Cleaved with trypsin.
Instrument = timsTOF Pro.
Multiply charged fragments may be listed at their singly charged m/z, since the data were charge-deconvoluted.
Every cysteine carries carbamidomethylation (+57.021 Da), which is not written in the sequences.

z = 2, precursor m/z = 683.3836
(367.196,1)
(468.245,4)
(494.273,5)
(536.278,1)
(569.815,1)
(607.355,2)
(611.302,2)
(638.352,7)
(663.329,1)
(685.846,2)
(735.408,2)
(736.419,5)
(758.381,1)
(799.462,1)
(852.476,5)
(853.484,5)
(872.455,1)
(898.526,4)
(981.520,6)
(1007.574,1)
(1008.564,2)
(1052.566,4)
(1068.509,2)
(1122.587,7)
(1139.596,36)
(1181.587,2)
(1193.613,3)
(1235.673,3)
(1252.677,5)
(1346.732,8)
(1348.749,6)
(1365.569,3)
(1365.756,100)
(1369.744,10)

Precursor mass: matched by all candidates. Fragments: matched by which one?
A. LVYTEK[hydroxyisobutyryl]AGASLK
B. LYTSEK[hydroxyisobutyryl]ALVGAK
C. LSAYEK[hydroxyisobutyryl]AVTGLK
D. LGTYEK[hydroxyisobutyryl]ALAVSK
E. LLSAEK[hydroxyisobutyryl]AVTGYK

E = LLSAEK[hydroxyisobutyryl]AVTGYK. Counting the matched b and y ions gives 1 for A, 1 for B, 1 for C, 1 for D and 10 for E.

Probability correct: 90%
Annotation:
y3: 367.196
y4: 468.245
y6: 638.352
y7: 852.476
y8: 981.520
y9: 1052.566
y10: 1139.596
y11: 1252.677
b7: 799.462
b8: 898.526
prec: 1365.756
y7 isotope: 853.484